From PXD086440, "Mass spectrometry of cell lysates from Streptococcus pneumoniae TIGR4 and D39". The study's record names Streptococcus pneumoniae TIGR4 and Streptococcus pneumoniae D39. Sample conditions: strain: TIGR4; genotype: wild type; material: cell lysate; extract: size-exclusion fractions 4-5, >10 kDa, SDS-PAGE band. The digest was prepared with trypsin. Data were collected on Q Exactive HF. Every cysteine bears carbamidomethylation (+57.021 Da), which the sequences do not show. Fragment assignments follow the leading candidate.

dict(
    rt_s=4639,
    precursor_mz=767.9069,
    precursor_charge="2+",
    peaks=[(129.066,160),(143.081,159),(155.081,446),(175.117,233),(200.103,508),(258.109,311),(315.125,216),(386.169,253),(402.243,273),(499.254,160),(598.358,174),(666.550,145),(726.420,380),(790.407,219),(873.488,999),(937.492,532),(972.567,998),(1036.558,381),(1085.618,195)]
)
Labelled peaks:
129.066 b2
175.117 y1
200.103 b3
258.109 internal-AAD
386.169 b5
402.243 y4
499.254 b6
726.420 y7-CH4SO
873.488 y8-CH4SO
937.492 y8
972.567 y9-CH4SO
1036.558 y9
Candidates:
1. GAAADIVFQM(ox)IGGIR - favoured
2. GAAADIVFQM(ox)LGGIR - outside chance